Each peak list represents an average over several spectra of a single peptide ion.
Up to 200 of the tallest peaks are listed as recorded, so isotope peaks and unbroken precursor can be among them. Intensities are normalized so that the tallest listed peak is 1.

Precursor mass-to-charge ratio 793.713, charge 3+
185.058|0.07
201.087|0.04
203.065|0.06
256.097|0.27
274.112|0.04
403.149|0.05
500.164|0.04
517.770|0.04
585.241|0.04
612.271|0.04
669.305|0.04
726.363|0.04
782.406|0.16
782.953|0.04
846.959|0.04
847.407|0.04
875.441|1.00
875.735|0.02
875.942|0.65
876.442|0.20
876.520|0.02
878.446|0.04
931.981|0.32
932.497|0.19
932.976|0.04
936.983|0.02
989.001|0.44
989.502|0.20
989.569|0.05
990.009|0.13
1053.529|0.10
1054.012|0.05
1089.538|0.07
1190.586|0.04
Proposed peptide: DSAENLGELLMGDRIENSPYR
How sure: 0.90
Not ruled out: none
Modifications: none | Elemental formula: C99H159N29O37S | Matched intensity: 90% | Backbone bonds with an ion: 9 of 20
Peak assignments:
  878.446 y7
  517.770 y8^2
  669.305 y11^2
  782.406 y13^2
  875.441 y15^2
  931.981 y16^2
  989.001 y17^2
  1053.529 y18^2
  726.363 y19^3
  203.065 b2
  274.112 b3
  403.149 b4
  185.058 b2-H2O
  256.097 b3-H2O
  500.164 b5-NH3
  612.271 b6-H2O
  201.087 int. AE
  875.942 y15^2 isotope
  876.442 y15^2 2nd isotope
  932.497 y16^2 isotope
  989.502 y17^2 isotope
  990.009 y17^2 2nd isotope

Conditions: The material is from Zea mays. Tandem mass spectra were obtained by CID.